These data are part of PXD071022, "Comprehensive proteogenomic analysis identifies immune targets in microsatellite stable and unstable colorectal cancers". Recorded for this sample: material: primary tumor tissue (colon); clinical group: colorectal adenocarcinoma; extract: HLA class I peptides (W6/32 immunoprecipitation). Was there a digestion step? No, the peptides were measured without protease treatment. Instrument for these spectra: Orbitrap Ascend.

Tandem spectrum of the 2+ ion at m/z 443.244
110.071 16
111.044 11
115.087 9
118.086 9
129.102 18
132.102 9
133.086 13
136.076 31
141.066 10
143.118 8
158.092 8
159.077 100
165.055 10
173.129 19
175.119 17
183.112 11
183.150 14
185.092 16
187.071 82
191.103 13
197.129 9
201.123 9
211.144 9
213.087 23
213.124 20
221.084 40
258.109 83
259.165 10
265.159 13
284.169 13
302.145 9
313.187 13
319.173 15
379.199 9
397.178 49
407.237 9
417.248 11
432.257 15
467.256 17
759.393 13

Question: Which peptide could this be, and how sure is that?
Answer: DAAVPLSGR, probability 0.99

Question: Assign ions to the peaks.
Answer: 175.12 (y1) | 319.17 (y3) | 432.26 (y4) | 265.16 (y5^2) | 187.07 (b2) | 258.11 (b3) | 158.09 (y1-17) | 302.15 (y3-17) | 159.08 (a2) | 173.13 (int LS-28) | 183.11 (int LS-18) | 183.15 (int PL-28) | 197.13 (int VP) | 201.12 (int LS) | 211.14 (int PL)

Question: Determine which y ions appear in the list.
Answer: y1, y3, y4 and y5.

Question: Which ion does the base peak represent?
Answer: It is a2 at m/z 159.077: the first 2 residues (DA), charge 1+, minus CO.